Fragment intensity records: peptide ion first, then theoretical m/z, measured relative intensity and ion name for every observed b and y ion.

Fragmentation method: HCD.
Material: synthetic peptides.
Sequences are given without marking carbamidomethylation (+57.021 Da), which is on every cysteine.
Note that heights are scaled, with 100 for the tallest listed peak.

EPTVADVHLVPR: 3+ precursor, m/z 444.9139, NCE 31
[175.119,4] = y1
[272.172,18] = y2
[311.195,55] = y5 2+
[360.729,40] = y6 2+
[371.240,23] = y3
[418.243,20] = y7 2+
[453.761,100] = y8 2+
[484.324,52] = y4
[503.296,26] = y9 2+
[553.819,21] = y10 2+
[602.346,1] = y11 2+
[621.383,31] = y5
[720.452,10] = y6
[835.478,11] = y7
[906.516,22] = y8

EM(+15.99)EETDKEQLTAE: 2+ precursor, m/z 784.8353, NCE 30
[148.060,82] = y1
[219.098,100] = y2
[277.085,41] = b2
[320.145,49] = y3
[406.128,14] = b3
[433.229,9] = y4
[504.695,4] = b8 2+
[535.170,8] = b4
[568.724,21] = b9 2+
[625.266,11] = b10 2+
[636.218,4] = b5
[675.790,13] = b11 2+
[711.309,5] = b12 2+
[751.245,7] = b6
[818.425,10] = y7
[879.340,5] = b7
[933.452,13] = y8
[1008.383,14] = b8
[1034.500,28] = y9
[1136.441,25] = b9
[1163.543,12] = y10
[1249.525,16] = b10
[1292.585,21] = y11
[1350.573,5] = b11

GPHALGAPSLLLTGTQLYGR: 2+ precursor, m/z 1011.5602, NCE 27
[155.081,1] = b2
[175.119,4] = y1
[232.140,4] = y2
[292.140,14] = b3
[363.178,30] = b4
[395.204,2] = y3
[476.262,40] = b5
[508.288,2] = y4
[533.283,14] = b6
[604.320,88] = b7
[701.373,3] = b8
[794.416,8] = y7
[895.463,8] = y8
[901.489,6] = b10
[934.523,62] = y18 2+
[983.049,3] = y19 2+
[1008.547,11] = y9
[1014.573,7] = b11
[1121.631,8] = y10
[1127.657,4] = b12
[1228.705,2] = b13
[1321.747,4] = y12
[1418.800,100] = y13
[1489.837,14] = y14
[1546.859,49] = y15
[1659.943,18] = y16
[1730.980,11] = y17
[1868.039,2] = y18

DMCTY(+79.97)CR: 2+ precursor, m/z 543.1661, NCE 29
[175.119,7] = y1
[247.075,18] = b2
[335.150,14] = y2
[407.105,10] = b3
[420.132,71] = y5 2+
[485.653,7] = y6 2+
[578.179,44] = y3
[679.227,100] = y4
[839.258,99] = y5

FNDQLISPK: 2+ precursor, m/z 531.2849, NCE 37
[147.113,20] = y1
[244.166,80] = y2
[262.119,19] = b2
[331.198,100] = y3
[377.146,19] = b3
[444.282,19] = y4
[505.204,3] = b4
[557.366,16] = y5
[618.288,2] = b5
[685.424,8] = y6
[800.451,19] = y7
[914.494,12] = y8

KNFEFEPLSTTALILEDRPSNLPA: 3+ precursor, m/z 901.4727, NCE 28
[187.108,100] = y2
[243.145,2] = b2
[300.192,5] = y3
[390.214,2] = b3
[446.714,2] = b7 2+
[519.256,4] = b4
[546.772,2] = b9 2+
[598.320,6] = y6
[647.819,1] = b11 2+
[666.325,7] = b5
[683.338,10] = b12 2+
[739.880,10] = b13 2+
[754.421,5] = y7
[795.367,18] = b6
[998.490,21] = y9
[1005.504,5] = b8
[1053.049,15] = b18 2+
[1092.536,2] = b9
[1111.574,20] = y10
[1193.584,4] = b10
[1202.113,17] = b21 2+
[1224.658,5] = y11
[1258.655,32] = b22 2+
[1337.742,2] = y12
[1365.668,3] = b12

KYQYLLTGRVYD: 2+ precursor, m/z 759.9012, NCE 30
[134.045,3] = y1
[292.166,28] = b2
[297.108,9] = y2
[420.224,31] = b3
[562.317,29] = b9 2+
[583.287,20] = b4
[609.299,44] = y5
[611.851,31] = b10 2+
[693.382,47] = b11 2+
[696.372,33] = b5
[710.347,79] = y6
[809.456,20] = b6
[823.431,100] = y7
[910.503,12] = b7
[936.515,85] = y8
[1099.578,99] = y9
[1227.637,87] = y10
[1390.700,56] = y11